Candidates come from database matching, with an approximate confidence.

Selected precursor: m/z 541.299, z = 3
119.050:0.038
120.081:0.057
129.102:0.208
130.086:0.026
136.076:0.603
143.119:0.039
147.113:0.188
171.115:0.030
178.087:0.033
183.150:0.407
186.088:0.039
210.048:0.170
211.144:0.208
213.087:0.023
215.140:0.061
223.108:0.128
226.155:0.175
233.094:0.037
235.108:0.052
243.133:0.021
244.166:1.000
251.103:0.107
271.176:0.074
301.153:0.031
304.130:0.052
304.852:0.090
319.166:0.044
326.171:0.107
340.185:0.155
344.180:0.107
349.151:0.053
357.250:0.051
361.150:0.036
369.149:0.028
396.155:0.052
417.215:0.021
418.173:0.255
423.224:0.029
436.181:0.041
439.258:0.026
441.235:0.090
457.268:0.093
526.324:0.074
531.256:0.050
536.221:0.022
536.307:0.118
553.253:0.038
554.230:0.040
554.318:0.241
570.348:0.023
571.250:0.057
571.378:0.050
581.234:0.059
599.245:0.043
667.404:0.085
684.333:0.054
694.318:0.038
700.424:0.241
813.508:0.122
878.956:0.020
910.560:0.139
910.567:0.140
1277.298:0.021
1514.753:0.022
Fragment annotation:
  129.102 y1-H2O
  130.086 y1-NH3
  136.076 imm Y
  143.119 int. GI-CO
  147.113 y1
  171.115 int. GI
  183.150 int. IP-CO
  186.088 int. AGG
  211.144 int. IP
  215.140 int. TL
  223.108 a2
  226.155 y2-H2O
  233.094 b2-H2O
  235.108 int. YA
  243.133 int. LE
  244.166 y2
  251.103 b2
  326.171 int. LET-H2O
  340.185 int. PLE
  344.180 int. LET
  349.151 int. YAGG
  357.250 y3
  396.155 b3-H2O
  441.235 int. PLET
  457.268 int. LETL
  554.318 int. PLETL
  571.250 a6
  571.378 y5
  581.234 b6-H2O
  599.245 b6
  667.404 int. PLETLI
  694.318 b7-H2O
  700.424 y6
  813.508 y7
  910.560 y8
Possible peptides:
#1 YSYAGGIPLETLIPK: 0.99
Modified residues: none
Molecular formula: C77H120N16O22
Calculated monoisotopic mass: 1620.8763 Da
Order taken from the database: Y1-S2, Y3-G6, T11-L12

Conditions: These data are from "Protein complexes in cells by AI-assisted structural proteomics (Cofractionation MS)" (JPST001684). Derived from Bacillus subtilis subsp. subtilis str. 168. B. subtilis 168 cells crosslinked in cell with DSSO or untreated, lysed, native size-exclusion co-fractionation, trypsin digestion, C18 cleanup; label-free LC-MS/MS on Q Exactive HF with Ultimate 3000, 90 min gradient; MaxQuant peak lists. Experimental condition: strain: 168. The sample was digested using trypsin.